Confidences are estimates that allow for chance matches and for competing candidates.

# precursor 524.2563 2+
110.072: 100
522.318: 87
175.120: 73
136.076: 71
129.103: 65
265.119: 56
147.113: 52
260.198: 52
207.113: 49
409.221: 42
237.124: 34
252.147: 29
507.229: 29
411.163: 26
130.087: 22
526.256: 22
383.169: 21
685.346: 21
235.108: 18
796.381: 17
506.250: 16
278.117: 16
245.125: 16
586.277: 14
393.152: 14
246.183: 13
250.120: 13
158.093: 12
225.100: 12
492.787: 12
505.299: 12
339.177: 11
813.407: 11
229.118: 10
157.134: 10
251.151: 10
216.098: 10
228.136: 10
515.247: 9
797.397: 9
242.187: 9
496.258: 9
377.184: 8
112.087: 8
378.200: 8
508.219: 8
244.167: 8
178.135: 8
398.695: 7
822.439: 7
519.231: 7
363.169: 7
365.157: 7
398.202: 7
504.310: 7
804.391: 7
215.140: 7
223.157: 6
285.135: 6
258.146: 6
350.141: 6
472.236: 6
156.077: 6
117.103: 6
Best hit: AYQVNGHMK
Assignment confidence: 99%
Could also be: none found
Modified residues: none; Monoisotopic mass: 1046.4967 Da; Error: +1.2 ppm; Explained intensity: 36%; Cleavages seen: 5 of 8; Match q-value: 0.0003; Order not fixed by the main ion series: A1-Y2, G6-M8
Marked peaks: H immonium (110.072), y1-H2O (129.103), y1-NH3 (130.087), Y immonium (136.076), y1 (147.113), a2 (207.113), b2 (235.108), b3 (363.169), y7-NH3²⁺ (398.695), y4 (472.236), precursor-H2O²⁺ (515.247), y5 (586.277), y6 (685.346), y7-NH3 (796.381), y7 (813.407)

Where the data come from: The protease used was trypsin. Fragmented by HCD.